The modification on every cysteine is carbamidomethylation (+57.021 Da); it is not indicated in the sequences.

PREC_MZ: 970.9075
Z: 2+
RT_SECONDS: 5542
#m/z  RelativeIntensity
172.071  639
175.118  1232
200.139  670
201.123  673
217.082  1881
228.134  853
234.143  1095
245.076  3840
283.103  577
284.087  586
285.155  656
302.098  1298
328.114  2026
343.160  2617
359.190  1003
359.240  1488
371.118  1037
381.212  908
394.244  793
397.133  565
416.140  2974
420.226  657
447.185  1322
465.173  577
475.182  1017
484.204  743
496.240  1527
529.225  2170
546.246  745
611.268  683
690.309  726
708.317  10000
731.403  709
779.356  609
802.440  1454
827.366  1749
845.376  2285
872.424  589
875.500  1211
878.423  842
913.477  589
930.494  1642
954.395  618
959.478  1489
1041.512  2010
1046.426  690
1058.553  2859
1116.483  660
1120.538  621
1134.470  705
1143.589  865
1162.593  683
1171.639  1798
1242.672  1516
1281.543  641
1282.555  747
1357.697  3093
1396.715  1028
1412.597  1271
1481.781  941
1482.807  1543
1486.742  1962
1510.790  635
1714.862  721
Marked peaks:
234.143	y(2)+
381.212	y(3)+
496.240	y(4)+
611.268	y(5)+
708.317	y(6)+
845.376	y(7)+
1134.470	y(9)+
1281.543	y(10)+
1412.597	y(11)+
245.076	b(2)+
302.098	b(3)+
416.140	b(4)+
529.225	b(5)+
690.309	y(6)-H2O+
827.366	y(7)-H2O+
1046.426	y(8)-NH3+
1116.483	y(9)-H2O+
284.087	b(3)-H2O+
217.082	a(2)+
172.071	internal GN
200.139	internal NI-CO
228.134	internal NI
285.155	internal GNI
328.114	internal PDD
465.173	internal HPDD
475.182	internal PDDF
1282.555	y(10)+ M+1
ID: DEGNIMFAW(+31.99)HPDDFSK, probability 90%
Mods: dioxidation on W9 | Share of listed intensity explained: 50% | Measured neutral mass: 1939.800 Da

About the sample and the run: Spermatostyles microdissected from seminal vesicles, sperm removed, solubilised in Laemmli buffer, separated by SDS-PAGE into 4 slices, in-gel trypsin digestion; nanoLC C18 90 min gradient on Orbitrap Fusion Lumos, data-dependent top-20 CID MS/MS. Conditions of this sample: organism: Cuerna striata; material: spermatostyles (pooled from several males); extract: SDS-PAGE gel slice, in-gel tryptic digest; fraction: gel slice 3. The protein sample was treated with trypsin for digestion. Tandem mass spectra were obtained on Orbitrap Fusion Lumos.